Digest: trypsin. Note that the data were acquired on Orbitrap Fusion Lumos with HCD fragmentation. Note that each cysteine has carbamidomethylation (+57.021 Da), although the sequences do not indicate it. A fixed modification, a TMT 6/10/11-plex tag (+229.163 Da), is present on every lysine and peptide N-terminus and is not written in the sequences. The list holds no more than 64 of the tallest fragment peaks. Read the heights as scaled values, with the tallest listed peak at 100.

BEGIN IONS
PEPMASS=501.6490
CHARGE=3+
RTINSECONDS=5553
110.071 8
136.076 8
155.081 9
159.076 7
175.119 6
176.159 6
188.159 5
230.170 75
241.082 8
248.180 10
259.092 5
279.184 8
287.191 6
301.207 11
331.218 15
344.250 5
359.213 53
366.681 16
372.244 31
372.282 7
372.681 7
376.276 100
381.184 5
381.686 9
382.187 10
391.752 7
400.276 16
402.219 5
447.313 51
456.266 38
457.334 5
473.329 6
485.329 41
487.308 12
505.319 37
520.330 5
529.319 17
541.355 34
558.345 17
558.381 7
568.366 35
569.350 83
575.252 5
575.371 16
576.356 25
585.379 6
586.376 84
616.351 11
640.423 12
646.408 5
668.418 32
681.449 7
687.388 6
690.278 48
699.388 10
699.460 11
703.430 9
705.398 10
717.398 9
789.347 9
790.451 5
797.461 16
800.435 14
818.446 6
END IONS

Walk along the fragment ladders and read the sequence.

With a charge of 3+, the precursor at m/z 501.6490 amounts to 1501.925 Da as a neutral molecule.

y ions read from the C-terminal end; the starting point is water plus a proton (19.018):
y1 376.276: +357.258 = K(+229.16)
y2 447.313: +71.037 = A
y3 575.371: +128.058 = Q
y4 646.408: +71.037 = A
y5 703.430: +57.022 = G
Going from the last y ion to the whole peptide (MH+): 799.50 = an open gap

The b series goes from the N-terminus, and its starting value is a proton (1.007):
b1 301.207: +300.200 = A with the terminal +229.16
b2 372.244: +71.037 = A
b3 485.329: +113.085 = L/I
b4 586.376: +101.047 = T
b5 699.460: +113.084 = L/I

The complement of y 703.430 lies 101.05 from b 699.460: T

Matched peptide: AALTITGAQAK. Calculated mass: 1501.923 Da. These steps cannot tell L from I.

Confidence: 99%
Identified fragments: 376.276 -> y1, 586.376 -> b4, 230.170 -> tag ion, 447.313 -> y2, 485.329 -> b3, 568.366 -> b4-H2O, 372.244 -> b2, 558.345 -> y3-NH3, 575.371 -> y3, 301.207 -> b1, 699.460 -> b5, 703.430 -> y5, 558.381 -> a4, 681.449 -> b5-H2O, 457.334 -> a3, 344.250 -> a2, 646.408 -> y4
Further peaks fit a co-eluting peptide: EPLVEEAEK [z=3] - 456.266 -> b2, 505.319 -> y2, 569.350 -> b3, 576.356 -> y3, 668.418 -> b4, 705.398 -> y4, 797.461 -> b5